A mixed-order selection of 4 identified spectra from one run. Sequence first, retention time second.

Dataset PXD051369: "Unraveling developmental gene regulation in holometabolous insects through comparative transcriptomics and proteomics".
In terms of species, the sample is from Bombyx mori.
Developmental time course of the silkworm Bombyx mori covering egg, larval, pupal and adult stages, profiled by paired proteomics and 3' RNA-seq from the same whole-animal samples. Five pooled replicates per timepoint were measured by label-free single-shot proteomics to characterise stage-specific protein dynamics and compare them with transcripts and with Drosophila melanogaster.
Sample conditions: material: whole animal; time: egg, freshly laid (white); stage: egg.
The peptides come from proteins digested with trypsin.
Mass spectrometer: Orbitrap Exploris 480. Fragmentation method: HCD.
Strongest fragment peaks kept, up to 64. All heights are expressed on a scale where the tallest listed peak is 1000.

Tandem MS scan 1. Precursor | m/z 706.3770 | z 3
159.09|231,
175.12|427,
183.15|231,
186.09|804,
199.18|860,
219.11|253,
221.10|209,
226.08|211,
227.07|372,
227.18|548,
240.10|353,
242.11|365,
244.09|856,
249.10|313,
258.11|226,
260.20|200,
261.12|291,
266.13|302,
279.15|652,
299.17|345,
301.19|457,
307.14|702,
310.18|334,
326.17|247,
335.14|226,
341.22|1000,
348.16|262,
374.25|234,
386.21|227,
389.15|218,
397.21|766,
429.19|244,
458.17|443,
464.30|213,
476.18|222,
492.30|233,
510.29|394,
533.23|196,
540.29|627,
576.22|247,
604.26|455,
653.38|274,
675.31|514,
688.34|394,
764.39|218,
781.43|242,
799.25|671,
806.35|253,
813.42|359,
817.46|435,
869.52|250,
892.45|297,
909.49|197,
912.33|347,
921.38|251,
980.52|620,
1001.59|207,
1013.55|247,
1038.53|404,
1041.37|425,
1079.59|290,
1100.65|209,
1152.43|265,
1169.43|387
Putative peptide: IIQHPLDYVEQQIHQQK, very high
What each peak is: a2 at 199.18; b2 at 227.18; internal-PLD at 326.17; y3-NH3 at 386.21; a4 at 464.30; b4 at 492.30; y4 at 540.29; y5 at 653.38; y6 at 781.43; y13 2+ at 813.42; b7 at 817.46; y7 at 909.49; b8 at 980.52; y8 at 1038.53; b9 at 1079.59
Recorded at 79.5 min

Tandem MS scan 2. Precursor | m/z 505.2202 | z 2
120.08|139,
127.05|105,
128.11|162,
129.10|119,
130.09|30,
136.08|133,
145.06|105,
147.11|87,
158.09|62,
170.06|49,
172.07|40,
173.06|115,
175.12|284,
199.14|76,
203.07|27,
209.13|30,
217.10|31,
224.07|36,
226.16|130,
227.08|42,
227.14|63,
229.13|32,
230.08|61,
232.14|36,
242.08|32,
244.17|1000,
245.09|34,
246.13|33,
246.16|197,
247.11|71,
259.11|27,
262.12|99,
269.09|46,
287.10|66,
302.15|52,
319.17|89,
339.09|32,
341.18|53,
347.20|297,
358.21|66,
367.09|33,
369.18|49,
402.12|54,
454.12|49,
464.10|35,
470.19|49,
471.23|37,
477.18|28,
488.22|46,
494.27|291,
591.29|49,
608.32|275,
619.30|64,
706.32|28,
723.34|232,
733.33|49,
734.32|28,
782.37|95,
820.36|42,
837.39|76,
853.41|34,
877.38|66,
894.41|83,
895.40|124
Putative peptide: N(+0.98)GNDNFTAR, very high
What each peak is: Imm-F at 120.08; a2 at 145.06; y1-NH3 at 158.09; internal-GN at 172.07; b2 at 173.06; y1 at 175.12; y2-NH3 at 229.13; internal-ND at 230.08; y2 at 246.16; a3 at 259.11; internal-NF at 262.12; b3-H2O at 269.09; b3 at 287.10; y3 at 347.20; b4 at 402.12; y4 at 494.27; y5-NH3 at 591.29; y5 at 608.32; y6-NH3 at 706.32; y6 at 723.34; y7-NH3 at 820.36; y7 at 837.39; y8-NH3 at 877.38; y8 at 894.41
Recorded at 34.2 min

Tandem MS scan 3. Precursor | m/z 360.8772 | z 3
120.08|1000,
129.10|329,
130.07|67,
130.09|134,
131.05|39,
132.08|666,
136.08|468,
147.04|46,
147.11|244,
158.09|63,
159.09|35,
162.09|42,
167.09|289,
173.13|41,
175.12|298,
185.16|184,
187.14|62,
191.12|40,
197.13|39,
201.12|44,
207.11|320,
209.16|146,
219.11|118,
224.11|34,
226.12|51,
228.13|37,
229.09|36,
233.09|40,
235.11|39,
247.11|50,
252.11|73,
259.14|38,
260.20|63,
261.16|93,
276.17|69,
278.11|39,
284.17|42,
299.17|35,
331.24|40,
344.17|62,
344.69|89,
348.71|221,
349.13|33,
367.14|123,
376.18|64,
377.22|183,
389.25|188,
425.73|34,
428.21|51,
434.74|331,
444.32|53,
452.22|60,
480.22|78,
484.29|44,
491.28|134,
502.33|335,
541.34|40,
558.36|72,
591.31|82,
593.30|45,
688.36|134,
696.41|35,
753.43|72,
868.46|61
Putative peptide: VLDGH(+57.02)LLTR, high
What each peak is: y1-NH3 at 158.09; y1 at 175.12; a2 at 185.16; y2-NH3 at 259.14; y2 at 276.17; y5 2+ at 348.71; internal-DGH(+57.02) at 367.14; y6 2+ at 377.22; y3 at 389.25; y7-H2O 2+ at 425.73; y7 2+ at 434.74; internal-LDGH(+57.02) at 480.22; y8 2+ at 491.28; y4 at 502.33; y5 at 696.41; y6 at 753.43; y7 at 868.46
Recorded at 55.8 min

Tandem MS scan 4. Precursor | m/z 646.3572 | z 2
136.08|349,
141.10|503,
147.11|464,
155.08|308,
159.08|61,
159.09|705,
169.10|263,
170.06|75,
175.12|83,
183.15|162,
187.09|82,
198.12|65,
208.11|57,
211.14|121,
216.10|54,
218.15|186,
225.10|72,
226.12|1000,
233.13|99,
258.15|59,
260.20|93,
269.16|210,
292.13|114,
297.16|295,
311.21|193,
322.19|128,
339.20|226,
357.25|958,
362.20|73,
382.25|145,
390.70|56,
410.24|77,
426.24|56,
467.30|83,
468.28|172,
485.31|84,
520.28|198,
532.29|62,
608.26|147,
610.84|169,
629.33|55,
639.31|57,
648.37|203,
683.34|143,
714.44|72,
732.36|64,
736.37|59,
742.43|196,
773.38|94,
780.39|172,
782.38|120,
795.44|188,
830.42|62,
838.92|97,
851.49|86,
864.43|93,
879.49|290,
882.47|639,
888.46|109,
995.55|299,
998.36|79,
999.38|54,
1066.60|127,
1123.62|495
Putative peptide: APGALSFYQPLK, very high
What each peak is: Imm-Y at 136.08; a2 at 141.10; y1 at 147.11; internal-PG at 155.08; b2 at 169.10; internal-PL-CO at 183.15; a3 at 198.12; b3-H2O at 208.11; internal-PL at 211.14; b3 at 226.12; y2 at 260.20; a4 at 269.16; internal-YQ at 292.13; b4 at 297.16; internal-QPL at 339.20; y3 at 357.25; a5 at 382.25; b5 at 410.24; y4-H2O at 467.30; y4-NH3 at 468.28; y4 at 485.31; y11 2+ at 610.84; y5 at 648.37; y6 at 795.44; y7 at 882.47; y8 at 995.55; y9 at 1066.60; y10 at 1123.62
Recorded at 89.4 min